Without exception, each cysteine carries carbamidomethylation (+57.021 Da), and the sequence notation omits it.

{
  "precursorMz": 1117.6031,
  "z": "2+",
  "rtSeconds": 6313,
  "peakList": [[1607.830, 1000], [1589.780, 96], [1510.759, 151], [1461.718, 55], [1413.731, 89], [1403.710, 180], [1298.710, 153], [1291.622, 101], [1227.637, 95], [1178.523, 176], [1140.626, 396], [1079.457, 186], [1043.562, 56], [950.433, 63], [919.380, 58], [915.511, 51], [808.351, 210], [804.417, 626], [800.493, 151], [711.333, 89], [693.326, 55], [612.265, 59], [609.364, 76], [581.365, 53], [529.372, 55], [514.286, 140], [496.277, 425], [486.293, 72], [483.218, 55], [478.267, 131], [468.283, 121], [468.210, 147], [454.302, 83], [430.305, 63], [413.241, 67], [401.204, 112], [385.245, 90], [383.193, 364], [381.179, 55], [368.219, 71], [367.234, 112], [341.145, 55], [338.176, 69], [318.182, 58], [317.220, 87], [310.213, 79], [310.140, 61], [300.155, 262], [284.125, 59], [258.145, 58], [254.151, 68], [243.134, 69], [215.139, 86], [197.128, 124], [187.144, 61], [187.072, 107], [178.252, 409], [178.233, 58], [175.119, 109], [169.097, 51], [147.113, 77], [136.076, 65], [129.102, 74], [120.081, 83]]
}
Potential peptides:
1) EGIITLPPDASPGADAAEVLGLK: firm, 99%
Modified residues: none
Formula: C99H164N24O34
Calculated monoisotopic mass: 2233.1842 Da
Intensity explained: 59%
Backbone bonds with an ion: 17 of 22
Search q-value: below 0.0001
Order taken from the database: E1-G2, G13-A14, A16-E18, G21-L22
Explained peaks:
mz,ion
147.11,y1
317.22,y3
430.31,y4
529.37,y5
800.49,y8
915.51,y9
1043.56,y11
1140.63,y12
1227.64,y13
1298.71,y14
1413.73,y15
1510.76,y16
1607.83,y17
804.42,y17^2
187.07,b2
300.16,b3
413.24,b4
514.29,b5
129.10,y1-H2O
496.28,b5-H2O
609.36,b6-H2O
385.25,a4
486.29,a5
187.14,int. IT-CO
197.13,int. IT-H2O
215.14,int. IT
284.13,int. PDA
310.14,int. PPD
341.15,int. PGAD
381.18,int. PPDA
468.21,int. PPDAS
483.22,int. PGADAA

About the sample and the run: Sample from Moorella thermoacetica ATCC 39073. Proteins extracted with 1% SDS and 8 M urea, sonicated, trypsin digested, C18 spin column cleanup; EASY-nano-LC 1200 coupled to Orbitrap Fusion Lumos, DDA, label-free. Experimental condition: strain: ATCC 39073. For digestion, trypsin was used. Spectra were recorded on Orbitrap Fusion Lumos using HCD fragmentation.